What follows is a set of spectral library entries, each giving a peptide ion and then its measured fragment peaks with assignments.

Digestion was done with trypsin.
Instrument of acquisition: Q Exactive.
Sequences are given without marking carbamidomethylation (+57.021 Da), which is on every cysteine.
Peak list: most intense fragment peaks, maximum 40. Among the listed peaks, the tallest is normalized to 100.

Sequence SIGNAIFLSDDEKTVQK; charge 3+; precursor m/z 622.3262
129.10 12 y1-H2O
130.09 7 y1-NH3
136.08 18
147.11 8 y1
157.13 12 int(AI-CO)
172.07 16 int(GN)
173.13 100 a2
185.13 11 int(AI)
201.12 17 b2
231.10 8
233.17 15 int(IF-CO)
243.11 36 int(GNA)
258.15 9 b3
261.16 9 int(IF)
311.17 12
328.20 8
371.17 6
458.24 6
475.29 9 y4
517.30 36
581.80 7 y10++
603.38 6 y5
630.38 7
731.43 34
775.35 6
803.38 8
830.50 15
845.45 6
847.45 6 y7
913.48 7
959.55 8
962.48 13 y8
1017.49 7
1031.50 8 y9-H2O
1035.50 6
1049.51 73 y9
1060.59 9
1162.60 35 y10
1309.67 56 y11
1422.75 9 y12
P(correct): 99%

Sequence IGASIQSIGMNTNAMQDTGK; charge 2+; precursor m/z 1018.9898
171.11 8 b2
173.13 23
198.09 5 int(QS-H2O)
199.97 23
201.12 26
204.13 6 y2
216.10 6 int(QS)
242.15 18 b3
272.16 17
301.19 5 a4
305.18 17 y3
311.17 45 b4-H2O
329.18 30 b4
353.22 21
396.26 5
396.56 5
398.20 14
411.23 7
414.27 8
420.21 13 y4
424.26 5 b5-H2O
524.31 9
531.24 10 y5-NH3
548.27 28 y5
679.31 25 y6
710.38 14
750.34 14 y7
912.43 9
965.44 7 y9
1013.48 7
1014.48 18
1079.49 11 y10
1176.55 20
1210.52 13 y11
1267.54 100 y12
1380.62 17 y13
1467.66 49 y14
1534.72 7
1560.08 6
1579.69 12
P(correct): 99%